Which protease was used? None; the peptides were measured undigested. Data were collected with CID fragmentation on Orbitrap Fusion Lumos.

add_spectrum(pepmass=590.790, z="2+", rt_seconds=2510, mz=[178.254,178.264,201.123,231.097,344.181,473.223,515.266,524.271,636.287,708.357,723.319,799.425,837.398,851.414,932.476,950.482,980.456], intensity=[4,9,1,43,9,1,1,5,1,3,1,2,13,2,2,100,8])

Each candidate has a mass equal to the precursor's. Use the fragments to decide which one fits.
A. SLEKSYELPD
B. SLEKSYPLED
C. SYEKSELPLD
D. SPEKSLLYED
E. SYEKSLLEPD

SLEKSYELPD (A).

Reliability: almost certain, 99%
What each peak is: 231.097 (y(2) +PD), 344.181 (y(3) +L), 473.223 (y(4) +E), 636.287 (y(5) +Y), 723.319 (y(6) +S), 851.414 (y(7) +K), 980.456 (y(8) +E), 201.123 (b(2) +SL), 708.357 (b(6)), 837.398 (b(7) +E), 950.482 (b(8) +L), 524.271 (b(9)++ +P), 932.476 (b(8)-H2O), 515.266 (b(9)-H2O++)